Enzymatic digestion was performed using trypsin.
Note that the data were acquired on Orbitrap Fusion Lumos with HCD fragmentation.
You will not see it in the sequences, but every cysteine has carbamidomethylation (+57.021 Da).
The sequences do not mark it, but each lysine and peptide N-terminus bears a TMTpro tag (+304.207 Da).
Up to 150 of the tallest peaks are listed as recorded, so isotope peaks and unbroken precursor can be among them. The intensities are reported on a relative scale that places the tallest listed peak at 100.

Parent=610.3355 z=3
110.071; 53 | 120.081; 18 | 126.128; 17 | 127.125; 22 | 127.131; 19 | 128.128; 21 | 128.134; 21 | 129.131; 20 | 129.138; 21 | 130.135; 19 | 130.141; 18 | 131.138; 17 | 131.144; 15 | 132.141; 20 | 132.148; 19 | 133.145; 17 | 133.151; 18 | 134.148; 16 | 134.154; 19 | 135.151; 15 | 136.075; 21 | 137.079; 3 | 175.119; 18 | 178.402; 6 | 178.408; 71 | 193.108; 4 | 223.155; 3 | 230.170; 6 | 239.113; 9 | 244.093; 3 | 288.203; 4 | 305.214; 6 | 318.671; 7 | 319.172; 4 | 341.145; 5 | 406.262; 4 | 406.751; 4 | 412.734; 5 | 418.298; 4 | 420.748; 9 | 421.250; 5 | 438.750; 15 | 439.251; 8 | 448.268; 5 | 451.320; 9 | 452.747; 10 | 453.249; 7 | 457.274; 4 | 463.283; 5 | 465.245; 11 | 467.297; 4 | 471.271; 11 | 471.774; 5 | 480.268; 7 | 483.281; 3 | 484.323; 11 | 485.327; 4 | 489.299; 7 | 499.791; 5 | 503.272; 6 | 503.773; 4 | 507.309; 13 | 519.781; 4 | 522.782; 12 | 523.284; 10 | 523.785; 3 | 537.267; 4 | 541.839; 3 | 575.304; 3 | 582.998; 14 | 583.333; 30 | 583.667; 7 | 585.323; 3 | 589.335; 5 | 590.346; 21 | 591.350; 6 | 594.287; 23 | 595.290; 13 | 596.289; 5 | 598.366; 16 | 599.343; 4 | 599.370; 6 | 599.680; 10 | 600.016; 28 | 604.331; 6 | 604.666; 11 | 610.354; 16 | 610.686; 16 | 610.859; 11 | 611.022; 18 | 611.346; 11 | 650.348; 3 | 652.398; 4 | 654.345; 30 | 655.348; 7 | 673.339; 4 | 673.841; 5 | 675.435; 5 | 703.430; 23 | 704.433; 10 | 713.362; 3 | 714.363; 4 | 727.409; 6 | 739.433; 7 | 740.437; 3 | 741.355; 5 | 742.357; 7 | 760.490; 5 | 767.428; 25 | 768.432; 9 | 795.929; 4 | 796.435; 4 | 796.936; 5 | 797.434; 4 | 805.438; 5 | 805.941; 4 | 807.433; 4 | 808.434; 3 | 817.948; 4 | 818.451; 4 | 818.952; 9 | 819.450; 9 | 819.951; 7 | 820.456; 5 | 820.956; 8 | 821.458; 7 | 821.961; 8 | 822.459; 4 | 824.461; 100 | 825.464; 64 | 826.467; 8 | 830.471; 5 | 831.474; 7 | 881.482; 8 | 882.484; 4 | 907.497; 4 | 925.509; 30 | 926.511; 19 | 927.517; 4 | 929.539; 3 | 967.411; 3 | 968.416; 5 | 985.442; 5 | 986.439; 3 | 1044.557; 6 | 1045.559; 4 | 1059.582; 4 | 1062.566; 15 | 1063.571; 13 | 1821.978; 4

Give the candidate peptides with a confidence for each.
TTM[Oxidation]IHTPENPVIR (prob. 0.99)

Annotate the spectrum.
* 110.071 = H immonium
* 126.128 = tag reporter
* 127.125 = tag reporter
* 127.131 = tag reporter
* 128.128 = tag reporter
* 128.134 = tag reporter
* 129.131 = tag reporter
* 129.138 = tag reporter
* 130.135 = tag reporter
* 130.141 = tag reporter
* 131.138 = tag reporter
* 131.144 = tag reporter
* 132.141 = tag reporter
* 132.148 = tag reporter
* 133.145 = tag reporter
* 133.151 = tag reporter
* 134.148 = tag reporter
* 134.154 = tag reporter
* 135.151 = tag reporter
* 175.119 = y1
* 239.113 = internal-HT
* 244.093 = internal-EN
* 288.203 = y2
* 305.214 = cleaved tag
* 341.145 = internal-PEN
* 406.262 = b1
* 412.734 = y7++
* 452.747 = b5++
* 453.249 = b5++ M+1
* 467.297 = y4-NH3
* 484.323 = y4
* 485.327 = y4 M+1
* 489.299 = b2-H2O
* 503.272 = b6++
* 503.773 = b6++ M+1
* 507.309 = b2
* 522.782 = y9-H2O++
* 523.284 = y9-H2O++ M+1
* 523.785 = y9-H2O++ M+2
* 537.267 = internal-PENPV
* 590.346 = b3-CH4SO
* 591.350 = b3-CH4SO M+1
* 598.366 = y5
* 599.370 = y5 M+1
* 604.331 = parent-H2O+++
* 604.666 = parent-H2O+++ M+1
* 650.348 = internal-PENPVI
* 654.345 = b3
* 655.348 = b3 M+1
* 673.339 = b9++
* 673.841 = b9++ M+1
* 703.430 = b4-CH4SO
* 704.433 = b4-CH4SO M+1
* 727.409 = y6
* 739.433 = a4
* 740.437 = a4 M+1
* 767.428 = b4
* 768.432 = b4 M+1
* 807.433 = y7-NH3
* 808.434 = y7-NH3 M+1
* 824.461 = y7
* 825.464 = y7 M+1
* 826.467 = y7 M+2
* 907.497 = y8-H2O
* 925.509 = y8
* 926.511 = y8 M+1
* 927.517 = y8 M+2
* 1044.557 = y9-H2O
* 1045.559 = y9-H2O M+1
* 1062.566 = y9
* 1063.571 = y9 M+1